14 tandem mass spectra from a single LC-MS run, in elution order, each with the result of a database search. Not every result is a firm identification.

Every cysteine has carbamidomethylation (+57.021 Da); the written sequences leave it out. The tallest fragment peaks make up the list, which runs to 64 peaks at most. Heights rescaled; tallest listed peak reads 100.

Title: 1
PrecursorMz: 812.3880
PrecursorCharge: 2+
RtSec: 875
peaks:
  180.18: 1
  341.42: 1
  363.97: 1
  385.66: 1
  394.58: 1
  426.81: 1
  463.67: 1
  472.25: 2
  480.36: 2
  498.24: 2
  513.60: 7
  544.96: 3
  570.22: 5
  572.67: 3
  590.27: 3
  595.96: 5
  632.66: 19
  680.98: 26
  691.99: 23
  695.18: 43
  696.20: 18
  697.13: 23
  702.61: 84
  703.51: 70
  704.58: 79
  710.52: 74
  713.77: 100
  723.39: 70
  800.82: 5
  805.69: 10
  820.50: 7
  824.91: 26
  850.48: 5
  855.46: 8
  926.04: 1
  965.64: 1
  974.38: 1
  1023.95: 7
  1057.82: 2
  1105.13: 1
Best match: no confident match

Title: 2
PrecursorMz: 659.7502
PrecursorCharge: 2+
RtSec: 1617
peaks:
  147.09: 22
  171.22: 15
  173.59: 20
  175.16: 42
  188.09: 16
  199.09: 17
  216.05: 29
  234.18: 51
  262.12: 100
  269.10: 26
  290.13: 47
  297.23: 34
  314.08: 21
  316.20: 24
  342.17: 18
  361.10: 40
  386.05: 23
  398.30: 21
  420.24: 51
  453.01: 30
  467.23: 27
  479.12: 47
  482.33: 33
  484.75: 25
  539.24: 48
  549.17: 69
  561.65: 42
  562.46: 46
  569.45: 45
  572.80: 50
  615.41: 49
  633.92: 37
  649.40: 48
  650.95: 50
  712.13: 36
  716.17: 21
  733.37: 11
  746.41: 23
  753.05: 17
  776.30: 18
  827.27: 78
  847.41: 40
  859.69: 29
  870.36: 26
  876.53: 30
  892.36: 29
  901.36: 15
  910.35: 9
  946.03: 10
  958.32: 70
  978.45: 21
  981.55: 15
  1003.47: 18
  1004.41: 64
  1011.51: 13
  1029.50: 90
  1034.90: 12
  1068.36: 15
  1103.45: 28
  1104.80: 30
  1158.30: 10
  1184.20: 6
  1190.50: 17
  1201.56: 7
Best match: CEAMDYEADSK
Confidence in the match: 99%
Ions assigned: 147.09 [y1] | 234.18 [y2] | 420.24 [y4] | 549.17 [y5] | 712.13 [y6] | 827.27 [y7] | 958.32 [y8] | 1029.50 [y9] | 1158.30 [y10] | 290.13 [b2] | 361.10 [b3] | 216.05 [y2-18] | 262.12 [a2] | 650.95 [precursor-18(2+)]

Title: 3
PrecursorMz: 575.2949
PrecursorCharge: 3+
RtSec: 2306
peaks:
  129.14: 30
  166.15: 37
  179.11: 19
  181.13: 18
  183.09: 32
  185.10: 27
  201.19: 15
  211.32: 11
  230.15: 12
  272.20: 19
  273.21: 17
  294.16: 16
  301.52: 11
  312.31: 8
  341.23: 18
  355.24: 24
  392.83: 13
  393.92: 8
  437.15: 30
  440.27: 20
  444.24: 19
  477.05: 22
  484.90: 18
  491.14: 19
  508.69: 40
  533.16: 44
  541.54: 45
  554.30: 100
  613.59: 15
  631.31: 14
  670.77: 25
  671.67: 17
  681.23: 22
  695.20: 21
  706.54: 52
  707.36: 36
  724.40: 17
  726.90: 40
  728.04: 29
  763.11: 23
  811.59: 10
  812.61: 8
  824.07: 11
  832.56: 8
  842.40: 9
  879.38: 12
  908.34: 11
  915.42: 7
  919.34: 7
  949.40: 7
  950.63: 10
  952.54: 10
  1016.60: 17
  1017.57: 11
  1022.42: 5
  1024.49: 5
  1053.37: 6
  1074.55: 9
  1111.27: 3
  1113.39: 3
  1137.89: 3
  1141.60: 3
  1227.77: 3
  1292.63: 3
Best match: no confident match

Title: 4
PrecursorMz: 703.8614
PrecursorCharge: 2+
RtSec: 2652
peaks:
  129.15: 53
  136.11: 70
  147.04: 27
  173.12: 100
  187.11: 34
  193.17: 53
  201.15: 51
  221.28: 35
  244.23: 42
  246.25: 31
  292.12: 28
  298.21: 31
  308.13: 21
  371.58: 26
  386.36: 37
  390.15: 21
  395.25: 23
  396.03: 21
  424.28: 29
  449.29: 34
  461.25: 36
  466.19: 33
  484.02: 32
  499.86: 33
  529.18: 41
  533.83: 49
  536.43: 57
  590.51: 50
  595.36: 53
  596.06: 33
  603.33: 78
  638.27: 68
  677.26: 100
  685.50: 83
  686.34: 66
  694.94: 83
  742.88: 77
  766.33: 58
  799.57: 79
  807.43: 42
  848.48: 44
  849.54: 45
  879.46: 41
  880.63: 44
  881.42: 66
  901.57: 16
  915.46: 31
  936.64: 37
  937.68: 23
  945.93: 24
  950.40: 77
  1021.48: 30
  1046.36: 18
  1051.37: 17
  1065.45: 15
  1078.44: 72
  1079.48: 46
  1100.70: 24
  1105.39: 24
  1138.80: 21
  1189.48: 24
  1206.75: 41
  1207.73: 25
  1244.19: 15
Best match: TVQGAALYAHYGR
Confidence in the match: 98%
Ions assigned: 395.25 [y3] | 603.33 [y5] | 766.33 [y6] | 879.46 [y7] | 950.40 [y8] | 1021.48 [y9] | 1078.44 [y10] | 1206.75 [y11] | 201.15 [b2] | 386.36 [b4] | 1189.48 [y11-17] | 173.12 [a2] | 694.94 [precursor-18(2+)] | 136.11 [imm(Y)] | 1079.48 [y10+i] | 1207.73 [y11+i]

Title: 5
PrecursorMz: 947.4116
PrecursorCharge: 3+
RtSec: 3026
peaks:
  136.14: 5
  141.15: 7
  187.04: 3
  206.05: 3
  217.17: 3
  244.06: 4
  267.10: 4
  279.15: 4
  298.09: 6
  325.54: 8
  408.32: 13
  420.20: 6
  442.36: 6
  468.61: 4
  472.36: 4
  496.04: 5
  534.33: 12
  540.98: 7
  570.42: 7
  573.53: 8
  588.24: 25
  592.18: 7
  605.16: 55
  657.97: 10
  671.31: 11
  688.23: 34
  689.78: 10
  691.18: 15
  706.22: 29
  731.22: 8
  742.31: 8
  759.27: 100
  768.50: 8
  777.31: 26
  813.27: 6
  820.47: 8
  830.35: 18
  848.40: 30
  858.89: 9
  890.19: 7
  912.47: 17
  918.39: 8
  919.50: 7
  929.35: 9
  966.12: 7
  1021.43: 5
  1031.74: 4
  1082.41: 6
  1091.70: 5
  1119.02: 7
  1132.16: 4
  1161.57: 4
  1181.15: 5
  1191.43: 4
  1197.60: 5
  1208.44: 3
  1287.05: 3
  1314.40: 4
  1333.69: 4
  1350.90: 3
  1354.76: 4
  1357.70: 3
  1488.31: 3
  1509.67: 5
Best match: no confident match

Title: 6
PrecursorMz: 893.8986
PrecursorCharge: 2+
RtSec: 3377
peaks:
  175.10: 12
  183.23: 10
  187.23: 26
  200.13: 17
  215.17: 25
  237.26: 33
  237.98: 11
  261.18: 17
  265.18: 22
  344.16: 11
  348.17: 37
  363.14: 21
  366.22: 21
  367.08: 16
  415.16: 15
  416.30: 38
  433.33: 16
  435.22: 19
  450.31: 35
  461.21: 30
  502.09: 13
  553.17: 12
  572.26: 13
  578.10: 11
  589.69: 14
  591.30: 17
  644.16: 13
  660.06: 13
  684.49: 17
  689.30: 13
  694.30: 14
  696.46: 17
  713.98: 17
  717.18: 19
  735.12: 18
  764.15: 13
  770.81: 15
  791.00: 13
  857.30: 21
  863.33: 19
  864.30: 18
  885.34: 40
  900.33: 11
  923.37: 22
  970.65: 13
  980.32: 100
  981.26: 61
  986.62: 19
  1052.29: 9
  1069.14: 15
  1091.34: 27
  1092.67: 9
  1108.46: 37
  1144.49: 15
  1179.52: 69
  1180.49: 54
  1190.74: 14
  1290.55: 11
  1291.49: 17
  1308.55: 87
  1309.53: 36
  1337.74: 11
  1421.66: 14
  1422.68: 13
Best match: TYTIEAQGGGDEDGFAR
Confidence in the match: 99%
Ions assigned: 175.10 [y1] | 450.31 [y4] | 694.30 [y6] | 923.37 [y9] | 980.32 [y10] | 1108.46 [y11] | 1179.52 [y12] | 1308.55 [y13] | 1421.66 [y14] | 265.18 [b2] | 366.22 [b3] | 1290.55 [y13-18] | 1291.49 [y13-17] | 348.17 [b3-18] | 461.21 [b4-18] | 237.26 [a2] | 885.34 [precursor-18(2+)] | 981.26 [y10+i] | 1180.49 [y12+i] | 1309.53 [y13+i] | 1422.68 [y14+i]

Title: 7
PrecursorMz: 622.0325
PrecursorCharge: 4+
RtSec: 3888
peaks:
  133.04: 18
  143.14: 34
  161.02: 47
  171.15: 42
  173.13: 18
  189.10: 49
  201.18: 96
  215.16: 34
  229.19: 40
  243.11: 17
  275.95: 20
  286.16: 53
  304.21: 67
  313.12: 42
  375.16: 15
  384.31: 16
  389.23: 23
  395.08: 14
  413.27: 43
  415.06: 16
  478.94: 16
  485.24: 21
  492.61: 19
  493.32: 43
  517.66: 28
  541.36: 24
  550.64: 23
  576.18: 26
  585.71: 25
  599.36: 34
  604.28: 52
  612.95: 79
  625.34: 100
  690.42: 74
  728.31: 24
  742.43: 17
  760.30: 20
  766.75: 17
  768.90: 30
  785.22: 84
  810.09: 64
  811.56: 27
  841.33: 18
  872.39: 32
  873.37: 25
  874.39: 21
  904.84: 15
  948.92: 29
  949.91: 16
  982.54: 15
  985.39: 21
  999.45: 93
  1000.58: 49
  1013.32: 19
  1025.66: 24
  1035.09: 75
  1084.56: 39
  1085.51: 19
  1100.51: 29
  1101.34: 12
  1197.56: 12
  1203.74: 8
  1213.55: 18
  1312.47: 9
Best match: STDIATACEHSVLDLSCPDHTR
Confidence in the match: 99%
Ions assigned: 413.27 [y3] | 625.34 [y5] | 785.22 [y6] | 872.39 [y7] | 985.39 [y8] | 493.32 [y8(2+)] | 1100.51 [y9] | 1213.55 [y10] | 768.90 [y13(2+)] | 948.92 [y16(2+)] | 999.45 [y17(2+)] | 1035.09 [y18(2+)] | 690.42 [y18(3+)] | 728.31 [y19(3+)] | 766.75 [y20(3+)] | 189.10 [b2] | 304.21 [b3] | 171.15 [b2-18] | 286.16 [b3-18] | 161.02 [a2] | 389.23 [a4] | 1101.34 [y9+i]

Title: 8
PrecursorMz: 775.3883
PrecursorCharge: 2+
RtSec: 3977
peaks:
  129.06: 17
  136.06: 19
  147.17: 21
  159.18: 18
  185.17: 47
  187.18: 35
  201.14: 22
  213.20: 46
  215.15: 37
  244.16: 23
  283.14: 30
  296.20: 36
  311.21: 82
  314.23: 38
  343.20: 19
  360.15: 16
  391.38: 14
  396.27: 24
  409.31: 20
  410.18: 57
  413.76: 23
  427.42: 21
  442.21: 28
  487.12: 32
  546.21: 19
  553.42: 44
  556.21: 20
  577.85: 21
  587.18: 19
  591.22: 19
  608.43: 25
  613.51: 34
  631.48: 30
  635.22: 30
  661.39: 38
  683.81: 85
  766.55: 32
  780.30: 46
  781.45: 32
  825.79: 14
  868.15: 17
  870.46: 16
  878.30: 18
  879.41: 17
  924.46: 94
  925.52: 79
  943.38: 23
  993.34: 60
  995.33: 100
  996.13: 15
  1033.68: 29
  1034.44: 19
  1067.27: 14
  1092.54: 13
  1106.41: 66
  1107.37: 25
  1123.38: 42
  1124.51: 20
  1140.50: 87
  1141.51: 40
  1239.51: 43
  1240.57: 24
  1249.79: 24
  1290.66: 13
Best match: VITLQAGSPCNDFK
Confidence in the match: 99%
Ions assigned: 147.17 [y1] | 780.30 [y6] | 924.46 [y8] | 995.33 [y9] | 1123.38 [y10] | 213.20 [b2] | 314.23 [b3] | 427.42 [b4] | 129.06 [y1-18] | 296.20 [b3-18] | 608.43 [b6-18] | 185.17 [a2] | 409.31 [y3 or b4-18] | 766.55 [precursor-18(2+)]

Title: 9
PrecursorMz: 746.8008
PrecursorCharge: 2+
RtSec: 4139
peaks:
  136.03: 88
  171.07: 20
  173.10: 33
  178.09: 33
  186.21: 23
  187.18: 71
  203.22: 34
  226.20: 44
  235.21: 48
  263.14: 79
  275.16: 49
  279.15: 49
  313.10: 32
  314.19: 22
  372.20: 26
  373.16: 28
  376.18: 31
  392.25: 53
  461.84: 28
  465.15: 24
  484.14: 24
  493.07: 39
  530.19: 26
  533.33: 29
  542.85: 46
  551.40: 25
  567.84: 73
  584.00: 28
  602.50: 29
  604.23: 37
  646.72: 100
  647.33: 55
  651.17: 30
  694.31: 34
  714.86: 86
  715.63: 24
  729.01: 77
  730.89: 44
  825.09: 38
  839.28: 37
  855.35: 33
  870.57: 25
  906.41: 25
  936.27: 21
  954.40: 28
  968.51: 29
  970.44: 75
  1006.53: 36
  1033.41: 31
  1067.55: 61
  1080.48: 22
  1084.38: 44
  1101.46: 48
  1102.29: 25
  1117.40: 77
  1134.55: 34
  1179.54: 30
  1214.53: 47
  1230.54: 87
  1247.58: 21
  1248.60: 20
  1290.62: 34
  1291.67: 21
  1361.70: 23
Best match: M(ox)MLFDCENMTGK
Confidence in the match: 40%
Runners-up: MM(ox)LFDCENMTGK 35%; MMLFDCENM(ox)TGK 10%
The peaks do not settle the modification site.
Ions assigned under the best match: 839.28 [y7] | 954.40 [y8] | 1101.46 [y9] | 551.40 [y9(2+)] | 1214.53 [y10] | 279.15 [b2] | 392.25 [b3] | 186.21 [y2-18] | 533.33 [y5-17] | 936.27 [y8-18] | 1102.29 [y9+i]

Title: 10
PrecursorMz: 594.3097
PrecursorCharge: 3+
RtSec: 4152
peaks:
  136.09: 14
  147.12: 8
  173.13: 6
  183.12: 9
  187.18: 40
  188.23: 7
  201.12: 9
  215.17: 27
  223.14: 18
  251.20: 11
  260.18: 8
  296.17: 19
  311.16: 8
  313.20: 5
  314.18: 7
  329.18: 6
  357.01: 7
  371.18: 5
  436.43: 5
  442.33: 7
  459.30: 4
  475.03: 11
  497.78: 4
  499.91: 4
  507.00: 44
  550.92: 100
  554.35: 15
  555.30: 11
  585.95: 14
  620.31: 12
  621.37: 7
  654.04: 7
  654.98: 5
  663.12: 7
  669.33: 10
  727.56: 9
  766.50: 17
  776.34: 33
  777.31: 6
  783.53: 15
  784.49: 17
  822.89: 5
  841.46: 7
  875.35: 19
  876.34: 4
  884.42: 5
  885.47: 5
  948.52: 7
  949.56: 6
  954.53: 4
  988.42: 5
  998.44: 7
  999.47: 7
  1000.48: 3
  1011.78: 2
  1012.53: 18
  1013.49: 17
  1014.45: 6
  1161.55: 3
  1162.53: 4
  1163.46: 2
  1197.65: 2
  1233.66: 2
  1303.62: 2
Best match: HILNAAYNTGFRFEK
Confidence in the match: 90%
Ions assigned: 147.12 [y1] | 884.42 [y7] | 1161.55 [y9] | 1303.62 [y11] | 251.20 [b2] | 620.31 [b6] | 223.14 [a2] | 783.53 [y6 or b7] | 136.09 [imm(Y)]

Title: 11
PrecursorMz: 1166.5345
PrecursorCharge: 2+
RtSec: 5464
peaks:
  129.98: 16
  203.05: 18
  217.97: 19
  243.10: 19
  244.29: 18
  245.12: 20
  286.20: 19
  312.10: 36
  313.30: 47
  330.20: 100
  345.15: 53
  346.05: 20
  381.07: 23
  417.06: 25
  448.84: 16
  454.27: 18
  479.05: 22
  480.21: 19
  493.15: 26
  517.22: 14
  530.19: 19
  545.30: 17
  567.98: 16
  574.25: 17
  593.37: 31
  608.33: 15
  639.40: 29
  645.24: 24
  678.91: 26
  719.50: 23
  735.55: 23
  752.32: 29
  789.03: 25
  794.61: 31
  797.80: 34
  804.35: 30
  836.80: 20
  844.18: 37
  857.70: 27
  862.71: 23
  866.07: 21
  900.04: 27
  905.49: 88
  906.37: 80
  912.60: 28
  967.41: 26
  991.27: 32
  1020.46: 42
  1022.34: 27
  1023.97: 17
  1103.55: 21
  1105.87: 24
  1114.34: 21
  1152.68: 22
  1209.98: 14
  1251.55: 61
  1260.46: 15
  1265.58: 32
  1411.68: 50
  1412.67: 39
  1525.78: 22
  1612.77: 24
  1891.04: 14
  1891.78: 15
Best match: LESLYDSLCSGSDPSQTFTPK
Confidence in the match: 90%
Ions assigned: 345.15 [y3] | 593.37 [y5] | 905.49 [y8] | 1020.46 [y9] | 1251.55 [y12] | 1411.68 [y13] | 243.10 [b2] | 330.20 [b3] | 545.30 [y10-18(2+)] | 312.10 [b3-18] | 1412.67 [y13+i]

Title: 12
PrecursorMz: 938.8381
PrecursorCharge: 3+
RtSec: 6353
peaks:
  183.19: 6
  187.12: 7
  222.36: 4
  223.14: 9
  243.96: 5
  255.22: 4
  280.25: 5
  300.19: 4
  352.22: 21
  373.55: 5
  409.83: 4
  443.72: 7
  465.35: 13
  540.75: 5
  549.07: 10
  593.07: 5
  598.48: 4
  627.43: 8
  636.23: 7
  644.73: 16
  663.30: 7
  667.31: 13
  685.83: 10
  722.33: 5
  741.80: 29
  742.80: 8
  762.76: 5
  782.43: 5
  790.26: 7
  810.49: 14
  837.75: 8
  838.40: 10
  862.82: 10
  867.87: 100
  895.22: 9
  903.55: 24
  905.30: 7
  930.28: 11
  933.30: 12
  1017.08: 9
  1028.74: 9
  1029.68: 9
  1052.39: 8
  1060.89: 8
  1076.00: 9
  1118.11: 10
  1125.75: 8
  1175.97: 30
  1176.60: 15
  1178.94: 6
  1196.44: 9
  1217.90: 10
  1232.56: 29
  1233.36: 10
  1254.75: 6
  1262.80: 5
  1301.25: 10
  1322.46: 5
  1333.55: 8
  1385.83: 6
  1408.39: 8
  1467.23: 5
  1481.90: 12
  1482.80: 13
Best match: TLHLDDSIDSVHPIQDKDAILSILR
Confidence in the match: 90%
Ions assigned: 1028.74 [y9] | 1481.90 [y13] | 741.80 [y13(2+)] | 1017.08 [y18(2+)] | 1060.89 [y19(2+)] | 1118.11 [y20(2+)] | 1175.97 [y21(2+)] | 1232.56 [y22(2+)] | 867.87 [y23(3+)] | 905.30 [y24(3+)] | 352.22 [b3] | 465.35 [b4] | 782.43 [b7] | 1196.44 [b11] | 1333.55 [b12] | 1125.75 [y10-18] | 1254.75 [y11-17] | 187.12 [a2] | 667.31 [b12(2+) or a6] | 1482.80 [y13+i]

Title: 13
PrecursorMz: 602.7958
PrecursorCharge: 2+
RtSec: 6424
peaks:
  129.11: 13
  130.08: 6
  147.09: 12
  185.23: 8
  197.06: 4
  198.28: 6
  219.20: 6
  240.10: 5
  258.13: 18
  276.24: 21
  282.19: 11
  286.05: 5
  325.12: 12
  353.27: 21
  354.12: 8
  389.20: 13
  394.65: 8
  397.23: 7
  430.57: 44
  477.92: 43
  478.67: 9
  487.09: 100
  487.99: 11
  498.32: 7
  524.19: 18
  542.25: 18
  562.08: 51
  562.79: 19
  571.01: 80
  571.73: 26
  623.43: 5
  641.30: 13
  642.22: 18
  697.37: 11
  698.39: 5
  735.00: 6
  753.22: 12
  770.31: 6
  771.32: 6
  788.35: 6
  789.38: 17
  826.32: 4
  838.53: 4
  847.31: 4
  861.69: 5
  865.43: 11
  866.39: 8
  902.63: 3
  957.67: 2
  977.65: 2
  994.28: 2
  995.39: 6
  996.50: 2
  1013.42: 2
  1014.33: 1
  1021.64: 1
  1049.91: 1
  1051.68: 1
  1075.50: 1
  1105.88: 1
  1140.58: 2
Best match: unassigned

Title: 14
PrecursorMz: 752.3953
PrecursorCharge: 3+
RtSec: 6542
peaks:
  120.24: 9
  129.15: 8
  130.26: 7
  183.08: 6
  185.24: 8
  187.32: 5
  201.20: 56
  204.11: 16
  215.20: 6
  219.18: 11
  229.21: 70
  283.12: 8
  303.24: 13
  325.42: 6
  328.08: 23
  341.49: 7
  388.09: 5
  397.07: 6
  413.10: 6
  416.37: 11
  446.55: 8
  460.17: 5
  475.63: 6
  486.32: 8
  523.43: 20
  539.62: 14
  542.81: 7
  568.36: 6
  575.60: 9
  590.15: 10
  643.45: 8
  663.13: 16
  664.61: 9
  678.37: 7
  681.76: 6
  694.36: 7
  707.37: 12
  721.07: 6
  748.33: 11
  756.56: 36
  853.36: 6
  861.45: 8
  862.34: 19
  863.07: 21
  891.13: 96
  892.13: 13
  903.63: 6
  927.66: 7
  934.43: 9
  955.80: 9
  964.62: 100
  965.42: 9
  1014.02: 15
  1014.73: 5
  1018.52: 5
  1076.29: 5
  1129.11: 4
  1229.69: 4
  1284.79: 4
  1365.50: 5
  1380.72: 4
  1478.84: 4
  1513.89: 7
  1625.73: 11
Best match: DLVFGPDARPTFSSYSVLVGK
Confidence in the match: 99%
Ions assigned: 204.11 [y2] | 303.24 [y3] | 416.37 [y4] | 1284.79 [y12] | 721.07 [y13(2+)] | 756.56 [y14(2+)] | 575.60 [y16(3+)] | 891.13 [y17(2+)] | 964.62 [y18(2+)] | 1014.02 [y19(2+)] | 229.21 [b2] | 328.08 [b3] | 486.32 [b9(2+)] | 129.15 [y1-18] | 955.80 [y18-18(2+)] | 201.20 [a2] | 748.33 [y7-17 or y14-17(2+)] | 120.24 [imm(F)]

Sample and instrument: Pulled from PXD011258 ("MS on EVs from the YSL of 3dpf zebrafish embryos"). The sample was sourced from Danio rerio. Embryos dissociated with collagenase I; exosomes isolated from supernatant by ultracentrifugation; GFP-trap enrichment; nanoLC C18 100 min gradient on Orbitrap Fusion, HCD with ion trap MS2. Experimental condition: material: extracellular vesicles. Proteolysis: trypsin. MS2 spectra: HCD, acquired on LTQ Orbitrap. Fragment tolerance: 0.5 m/z.